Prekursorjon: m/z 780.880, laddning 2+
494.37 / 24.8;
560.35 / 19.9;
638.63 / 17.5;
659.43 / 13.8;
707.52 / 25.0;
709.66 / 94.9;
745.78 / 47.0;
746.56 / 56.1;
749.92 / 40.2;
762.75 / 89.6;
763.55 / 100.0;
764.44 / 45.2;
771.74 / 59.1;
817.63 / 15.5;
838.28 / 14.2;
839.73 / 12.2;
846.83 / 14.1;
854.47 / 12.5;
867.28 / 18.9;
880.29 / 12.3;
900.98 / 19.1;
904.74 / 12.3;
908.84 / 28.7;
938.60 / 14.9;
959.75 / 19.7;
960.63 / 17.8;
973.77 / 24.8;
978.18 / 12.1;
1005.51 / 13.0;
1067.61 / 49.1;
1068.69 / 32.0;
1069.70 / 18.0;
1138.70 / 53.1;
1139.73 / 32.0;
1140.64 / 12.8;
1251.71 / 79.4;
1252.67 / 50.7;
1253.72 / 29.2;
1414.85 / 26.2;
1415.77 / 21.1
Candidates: {"(fo)-DRFLFC(cam)AEALYK": "uncertain"}
Neutral mass: 1559.745 Da
Ions assigned: y4 = 494.37 | b4 = 560.35 | b5 = 707.52 | y11²⁺ = 709.66 | parent-H2O²⁺ = 771.74 | y7 = 854.47 | b6 = 867.28 | b7 = 938.60 | b8 = 1067.61 | b8 iso1 = 1068.69 | b9 = 1138.70 | b9 iso1 = 1139.73 | b10 = 1251.71 | b10 iso1 = 1252.67 | b11 = 1414.85 | b11 iso1 = 1415.77

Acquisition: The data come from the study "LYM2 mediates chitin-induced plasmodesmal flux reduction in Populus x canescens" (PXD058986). Source species: Populus tremula x Populus alba. The protease used was trypsin. The experiment used LTQ Orbitrap Velos as its mass spectrometer. MS2 resolution: low (0.5 m/z tolerance).